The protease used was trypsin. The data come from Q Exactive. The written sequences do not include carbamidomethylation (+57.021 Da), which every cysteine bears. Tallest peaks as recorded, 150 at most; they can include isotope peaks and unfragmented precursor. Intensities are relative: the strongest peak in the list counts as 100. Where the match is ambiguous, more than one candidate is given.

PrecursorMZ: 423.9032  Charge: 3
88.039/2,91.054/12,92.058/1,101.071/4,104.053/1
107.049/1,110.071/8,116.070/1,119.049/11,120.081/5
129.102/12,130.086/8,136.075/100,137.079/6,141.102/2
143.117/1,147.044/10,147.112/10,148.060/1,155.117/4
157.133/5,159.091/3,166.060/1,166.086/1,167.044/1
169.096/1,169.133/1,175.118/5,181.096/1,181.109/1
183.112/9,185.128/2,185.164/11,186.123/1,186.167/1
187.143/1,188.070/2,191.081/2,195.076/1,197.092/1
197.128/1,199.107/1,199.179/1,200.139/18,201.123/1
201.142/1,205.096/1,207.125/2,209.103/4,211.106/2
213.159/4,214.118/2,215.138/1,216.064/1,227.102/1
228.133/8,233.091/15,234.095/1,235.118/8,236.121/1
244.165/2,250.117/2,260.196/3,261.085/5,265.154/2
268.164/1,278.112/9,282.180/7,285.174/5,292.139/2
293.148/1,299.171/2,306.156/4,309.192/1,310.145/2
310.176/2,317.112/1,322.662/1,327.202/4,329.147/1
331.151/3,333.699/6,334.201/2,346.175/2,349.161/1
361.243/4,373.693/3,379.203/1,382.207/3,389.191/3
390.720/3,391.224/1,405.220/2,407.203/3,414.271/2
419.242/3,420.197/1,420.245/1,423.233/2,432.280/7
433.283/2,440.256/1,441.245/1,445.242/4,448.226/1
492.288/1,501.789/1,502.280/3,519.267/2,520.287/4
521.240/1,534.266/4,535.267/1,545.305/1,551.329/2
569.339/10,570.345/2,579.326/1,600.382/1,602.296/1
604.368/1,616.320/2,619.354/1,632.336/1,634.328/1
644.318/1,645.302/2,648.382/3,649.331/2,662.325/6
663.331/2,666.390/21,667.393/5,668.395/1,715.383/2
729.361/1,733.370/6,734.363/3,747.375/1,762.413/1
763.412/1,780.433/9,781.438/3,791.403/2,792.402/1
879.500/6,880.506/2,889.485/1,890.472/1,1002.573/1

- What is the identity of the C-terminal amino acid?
  Lysine (K).

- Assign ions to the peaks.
  110.071 -> immonium H, 129.102 -> y1-H2O, 130.086 -> y1-NH3, 136.075 -> immonium Y, 137.079 -> immonium Y M+1, 147.112 -> y1, 181.109 -> internal HA-CO, 185.164 -> internal LV-CO, 186.123 -> internal VN-CO, 186.167 -> internal LV-CO M+1, 187.143 -> internal TI-CO, 197.128 -> internal TI-H2O, 200.139 -> internal NL-CO, 201.142 -> internal NL-CO M+1, 207.125 -> internal PH-CO, 209.103 -> internal HA, 213.159 -> internal LV, 214.118 -> internal VN, 215.138 -> internal TI, 228.133 -> internal NL, 235.118 -> internal PH, 236.121 -> internal PH M+1, 250.117 -> a2, 260.196 -> y2, 261.085 -> b2-NH3, 278.112 -> b2, 285.174 -> y5²⁺, 306.156 -> internal PHA, 327.202 -> internal NLV, 333.699 -> y6²⁺, 334.201 -> y6²⁺ M+1, 349.161 -> internal NPH, 361.243 -> y3, 382.207 -> y7-NH3²⁺, 390.720 -> y7²⁺, 391.224 -> y7²⁺ M+1, 407.203 -> internal PHAT, 414.271 -> y4-H2O, 420.197 -> internal NPHA, 423.233 -> internal HATI, 432.280 -> y4, 433.283 -> y4 M+1, 440.256 -> y8²⁺, 441.245 -> internal NLVN, 448.226 -> internal VNPH, 520.287 -> internal PHATI, 545.305 -> y10-NH3²⁺, 551.329 -> y5-H2O, 569.339 -> y5, 570.345 -> y5 M+1, 648.382 -> y6-H2O, 666.390 -> y6, 667.393 -> y6 M+1, 668.395 -> y6 M+2, 780.433 -> y7, 781.438 -> y7 M+1, 879.500 -> y8, 880.506 -> y8 M+1

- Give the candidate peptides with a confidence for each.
  YNLVNPHATIK (0.99)

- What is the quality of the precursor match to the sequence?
  The error is 0.0 ppm relative to the theoretical m/z of 423.9032.

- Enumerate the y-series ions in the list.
  y1, y2, y3, y4, y5, y6, y7 and y8.

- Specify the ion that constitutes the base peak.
  m/z 136.075 = immonium Y; the immonium ion of tyrosine.